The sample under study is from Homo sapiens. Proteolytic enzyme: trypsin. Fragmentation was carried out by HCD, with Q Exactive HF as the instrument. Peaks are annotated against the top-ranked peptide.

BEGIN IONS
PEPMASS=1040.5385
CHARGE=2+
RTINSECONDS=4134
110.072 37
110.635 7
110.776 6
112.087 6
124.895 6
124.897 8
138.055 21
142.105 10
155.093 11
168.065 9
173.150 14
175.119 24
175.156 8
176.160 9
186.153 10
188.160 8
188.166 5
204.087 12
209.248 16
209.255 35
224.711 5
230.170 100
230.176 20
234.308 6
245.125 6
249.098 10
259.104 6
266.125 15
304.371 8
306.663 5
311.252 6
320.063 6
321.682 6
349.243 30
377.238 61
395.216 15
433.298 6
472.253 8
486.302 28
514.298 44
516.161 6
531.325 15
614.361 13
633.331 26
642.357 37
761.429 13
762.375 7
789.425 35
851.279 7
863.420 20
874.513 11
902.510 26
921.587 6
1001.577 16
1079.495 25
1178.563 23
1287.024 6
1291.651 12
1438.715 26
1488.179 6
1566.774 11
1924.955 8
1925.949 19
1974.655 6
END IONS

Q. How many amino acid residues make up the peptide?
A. 16 amino acid residues.

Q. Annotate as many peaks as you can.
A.
ion	m/z
cleaved tag	230.170
b1	377.238
b2	514.298
immonium H	110.072
b3	642.357
b4	789.425
a1	349.243
a2	486.302
b5	902.510
y6	633.331
y13	1438.715
y10	1079.495
y1	175.119
y11	1178.563
y8	863.420
b6	1001.577
internal HQ	266.125
a3	614.361
a4	761.429
y12	1291.651
a5	874.513
y14	1566.774
y4-17	472.253
y7	762.375
y2-17	245.125
internal SGN	259.104
immonium R-17	112.087

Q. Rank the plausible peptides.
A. [TMT6plex]-FHQFLVSETESGNISR
Estimated probability: 99%

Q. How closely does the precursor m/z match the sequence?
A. The theoretical value, m/z 1040.5367, yields a relative error of +1.7 ppm.

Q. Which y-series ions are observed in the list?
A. y1, y6, y7, y8, y10, y11, y12, y13 and y14.